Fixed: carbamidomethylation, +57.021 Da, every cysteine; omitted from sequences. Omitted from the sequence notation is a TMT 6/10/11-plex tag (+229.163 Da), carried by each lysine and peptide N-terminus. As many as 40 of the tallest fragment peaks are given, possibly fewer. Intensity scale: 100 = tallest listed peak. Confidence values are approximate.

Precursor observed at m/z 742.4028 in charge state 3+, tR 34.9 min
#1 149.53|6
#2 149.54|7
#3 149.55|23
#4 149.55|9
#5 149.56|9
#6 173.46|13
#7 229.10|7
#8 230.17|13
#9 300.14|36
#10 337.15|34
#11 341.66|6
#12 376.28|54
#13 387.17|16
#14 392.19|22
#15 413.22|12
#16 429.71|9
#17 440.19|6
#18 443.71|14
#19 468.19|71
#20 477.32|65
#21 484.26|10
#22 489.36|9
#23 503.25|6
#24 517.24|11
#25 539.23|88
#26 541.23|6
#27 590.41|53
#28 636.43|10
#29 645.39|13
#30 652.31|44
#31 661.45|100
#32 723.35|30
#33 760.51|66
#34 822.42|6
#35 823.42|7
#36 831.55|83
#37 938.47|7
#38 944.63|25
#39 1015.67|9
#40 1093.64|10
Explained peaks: y1 +K at 376.28, y2 +L at 489.36, y3 +F at 636.43, y8 at 1093.64, b4^2 at 387.17, b5^2 +I at 443.71, b6^2 +F at 517.24, tag ion at 230.17
Assignment: DMHCIFVGAESLFLK
Chance of being right: 0.90
Modifications: only the fixed ones
Elemental formula: C96[13C]8H163N21[15N]2O26S2
Theoretical neutral mass: 2224.1790 Da
Precursor error: +3.4 ppm
Explained intensity: 13%
Bond coverage: 7 of 14
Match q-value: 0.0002
Neutral mass: 2224.187 Da
Order not shown by the fragments: D1-C4, G8-L12

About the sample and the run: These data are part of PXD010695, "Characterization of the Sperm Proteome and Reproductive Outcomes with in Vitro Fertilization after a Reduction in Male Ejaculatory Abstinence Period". Taxonomy: Homo sapiens. The enzyme used for digestion was trypsin. Mass spectrometer Orbitrap Fusion, fragmentation HCD.